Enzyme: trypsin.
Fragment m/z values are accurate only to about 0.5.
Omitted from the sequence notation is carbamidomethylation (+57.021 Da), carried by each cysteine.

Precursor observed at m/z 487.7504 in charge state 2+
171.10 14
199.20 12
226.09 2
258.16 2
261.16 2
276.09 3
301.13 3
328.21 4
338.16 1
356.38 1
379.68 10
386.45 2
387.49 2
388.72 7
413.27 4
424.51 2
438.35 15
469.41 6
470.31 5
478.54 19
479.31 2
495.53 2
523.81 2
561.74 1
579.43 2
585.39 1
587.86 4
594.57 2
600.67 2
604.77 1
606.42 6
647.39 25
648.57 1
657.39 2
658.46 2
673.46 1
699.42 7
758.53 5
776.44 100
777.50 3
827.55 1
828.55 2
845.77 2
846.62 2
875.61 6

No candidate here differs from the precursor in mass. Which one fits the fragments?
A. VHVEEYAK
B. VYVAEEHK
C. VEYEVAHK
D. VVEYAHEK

Choose D, VVEYAHEK. Counting the matched b and y ions gives 5 for A, 5 for B, 3 for C and 11 for D.

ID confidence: 99%
Fragment ions: 171.10 a2, 199.20 b2, 276.09 y2, 328.21 b3, 379.68 y6-18^2+, 388.72 y6^2+, 413.27 y3, 438.35 y7^2+, 478.54 prec-18^2+, 647.39 y5, 648.57 y5 M+1, 699.42 b6, 758.53 y6-18, 776.44 y6, 777.50 y6 M+1, 828.55 b7, 875.61 y7